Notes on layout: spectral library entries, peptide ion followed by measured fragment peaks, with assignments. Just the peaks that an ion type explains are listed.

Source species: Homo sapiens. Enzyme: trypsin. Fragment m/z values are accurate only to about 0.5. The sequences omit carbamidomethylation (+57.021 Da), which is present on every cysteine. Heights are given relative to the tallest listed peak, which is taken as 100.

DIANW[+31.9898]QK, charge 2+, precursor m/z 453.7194
[
  201.01,42 (a2)
  228.97,22 (b2)
  275.15,1 (y2)
  300.05,5 (b3)
  339.75,5 (y5++)
  396.41,3 (y6++)
  444.49,13 (precursor-H2O++)
  493.15,3 (y3)
  607.20,13 (y4)
  608.25,3 (y4 M+1)
  661.30,3 (y5-NH3)
  662.33,1 (y5-NH3 M+1)
  678.25,100 (y5)
  679.26,31 (y5 M+1)
]
Match confidence: highly likely

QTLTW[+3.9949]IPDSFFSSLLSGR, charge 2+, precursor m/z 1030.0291
[
  617.32,2 (b5-NH3)
  729.40,15 (b6-H2O)
  747.42,4 (b6)
  748.41,2 (b6 M+1)
  1100.47,3 (y10)
  1312.61,100 (y12)
  1313.64,36 (y12 M+1)
  1425.65,8 (y13)
]
Match confidence: highly likely